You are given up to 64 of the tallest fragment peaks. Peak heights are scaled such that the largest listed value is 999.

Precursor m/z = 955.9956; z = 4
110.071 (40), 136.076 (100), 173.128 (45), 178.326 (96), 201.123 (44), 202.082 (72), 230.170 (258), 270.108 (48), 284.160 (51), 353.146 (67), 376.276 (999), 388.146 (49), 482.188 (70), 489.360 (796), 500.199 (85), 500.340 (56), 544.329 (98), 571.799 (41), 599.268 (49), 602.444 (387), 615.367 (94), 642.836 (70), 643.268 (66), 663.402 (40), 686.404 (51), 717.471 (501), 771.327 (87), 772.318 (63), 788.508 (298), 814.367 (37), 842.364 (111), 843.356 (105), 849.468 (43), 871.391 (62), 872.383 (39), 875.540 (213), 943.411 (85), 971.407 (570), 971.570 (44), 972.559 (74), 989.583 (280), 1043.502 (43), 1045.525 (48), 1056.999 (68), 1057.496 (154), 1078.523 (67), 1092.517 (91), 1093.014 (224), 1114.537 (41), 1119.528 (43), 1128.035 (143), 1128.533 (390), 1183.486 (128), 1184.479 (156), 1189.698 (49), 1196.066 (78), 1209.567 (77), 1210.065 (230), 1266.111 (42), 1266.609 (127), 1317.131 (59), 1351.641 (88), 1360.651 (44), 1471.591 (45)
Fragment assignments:
y1 +K[TMT6plex]: 376.276
y2 +L: 489.360
y3 +L: 602.444
y4 +D: 717.471
y5 +A: 788.508
y6 +S: 875.540
y7 +N: 989.583
y9 +SL: 1189.698
b16++: 1056.999
b17++ +A: 1092.517
b18++ +A: 1128.035
b19++ +Y: 1209.567
b20++ +L: 1266.111
y7-H2O: 971.570
y7-NH3: 972.559
b10-H2O: 1351.641
b18-NH3++: 1119.528
internal SL-CO: 173.128
internal SL: 201.123
internal NS: 202.082
internal PDG: 270.108
internal NSAD: 388.146
internal PDGTE: 500.199
internal PDGTEV: 599.268
imm Y: 136.076
intact tag: 230.170
b16++ 13C: 1057.496
b17++ 13C: 1093.014
Candidate: [TMT6plex]-QREEQAEPDGTEVADK[Succinyl]AAYLTSLNSADLLK[TMT6plex]
Probability: 40%
Lower-ranked matches: -

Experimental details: Source species: Mus musculus. Tissue proteins extracted, trypsin digested, TMT 10-plex labeled and pooled; acetyl-lysine immunoaffinity enrichment, then TiO2 phosphopeptide enrichment of flow-through; 2D nanoLC-MS/MS on Dionex UltiMate 3000 with Orbitrap Fusion Lumos, MS2 quantification. Conditions of this sample: strain: C57BL/6J; material: quadriceps muscle; extract: TiO2 phosphopeptide enrichment (acetyl-lysine flow-through); sex: male; mixed groups: young, aged, aged + Corylin, pooled reference. The enzyme used for digestion was trypsin. Instrument used: Orbitrap Fusion Lumos.